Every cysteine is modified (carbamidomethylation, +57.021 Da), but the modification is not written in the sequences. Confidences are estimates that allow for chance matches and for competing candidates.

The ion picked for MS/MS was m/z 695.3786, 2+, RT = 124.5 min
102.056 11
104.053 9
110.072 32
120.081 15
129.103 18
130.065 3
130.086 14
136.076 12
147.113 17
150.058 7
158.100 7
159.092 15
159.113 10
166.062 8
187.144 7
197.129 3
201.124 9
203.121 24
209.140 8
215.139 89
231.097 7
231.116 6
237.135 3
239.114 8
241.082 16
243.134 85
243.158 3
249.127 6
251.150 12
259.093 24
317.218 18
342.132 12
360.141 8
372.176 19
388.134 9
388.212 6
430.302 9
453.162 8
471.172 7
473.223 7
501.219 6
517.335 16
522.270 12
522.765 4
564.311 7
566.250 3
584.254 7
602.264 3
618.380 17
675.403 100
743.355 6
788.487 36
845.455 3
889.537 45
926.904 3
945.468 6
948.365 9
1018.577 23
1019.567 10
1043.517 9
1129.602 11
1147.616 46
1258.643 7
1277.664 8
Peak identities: 102.06 imm E; 129.10 y1-H2O; 130.09 y1-NH3; 147.11 y1; 201.12 internal SL; 215.14 a2; 231.10 internal ET; 241.08 internal EE-H2O; 243.13 b2; 259.09 internal EE; 317.22 y3; 342.13 internal EET-H2O; 360.14 internal EET; 372.18 b3; 388.13 internal EEE; 430.30 y4; 473.22 a4; 501.22 b4; 517.34 y5; 584.25 b5-H2O; 602.26 b5; 618.38 y6; 675.40 y7; 788.49 y8; 889.54 y9; 1018.58 y10; 1129.60 y11-H2O; 1147.62 y11; 1258.64 y12-H2O
Candidate: LEEETLGTSLGLK - high
Chemical formula: C60H104N14O23
Theoretical neutral mass: 1388.7399 Da
Precursor mass error: +2.0 ppm
Protein: Torsin-1A-interacting protein 1 (TOR1AIP1, Q5JTV8)
Residues: 514-526
Observed mass: 1388.743 Da

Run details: Organism(s): Homo sapiens. Experimental condition: material: peripheral blood mononuclear cell nuclear extract; treatment: none (nuclear proteome); extract: nuclear extract, FASP digest; method: label-free, SAX fractionation; fraction: SAX pH 5. Fragmentation = HCD.